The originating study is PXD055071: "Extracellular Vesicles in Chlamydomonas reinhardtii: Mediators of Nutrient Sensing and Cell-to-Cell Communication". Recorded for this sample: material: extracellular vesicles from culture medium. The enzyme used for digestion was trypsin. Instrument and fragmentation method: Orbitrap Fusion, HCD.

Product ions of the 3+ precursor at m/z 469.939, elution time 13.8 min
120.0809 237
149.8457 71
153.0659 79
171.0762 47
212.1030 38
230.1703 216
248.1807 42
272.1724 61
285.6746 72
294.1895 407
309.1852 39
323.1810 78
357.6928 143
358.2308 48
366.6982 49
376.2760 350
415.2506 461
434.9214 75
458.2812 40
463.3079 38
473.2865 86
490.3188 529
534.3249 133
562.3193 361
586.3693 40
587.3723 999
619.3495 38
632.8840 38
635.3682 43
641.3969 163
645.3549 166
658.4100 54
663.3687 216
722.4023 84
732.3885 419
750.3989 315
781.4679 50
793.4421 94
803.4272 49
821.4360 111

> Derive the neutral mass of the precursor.
1406.795 Da; that is (m/z − 1.00728) times 3.

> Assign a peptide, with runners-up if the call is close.
[TMT6plex]-GAGFTSAPNK[TMT6plex] - 99%

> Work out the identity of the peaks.
120.0809 immonium F, 212.1030 internal-PN, 230.1703 whole tag, 285.6746 y3-NH3++, 294.1895 y3++, 358.2308 b2+, 376.2760 y1+, 415.2506 b3+, 490.3188 y2+, 534.3249 a4+, 562.3193 b4+, 587.3723 y3+, 635.3682 a5+, 645.3549 b5-H2O+, 658.4100 y4+, 663.3687 b5+, 722.4023 a6+, 732.3885 b6-H2O+, 750.3989 b6+, 793.4421 a7+, 803.4272 b7-H2O+, 821.4360 b7+

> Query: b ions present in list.
b2, b3, b4, b5, b6 and b7.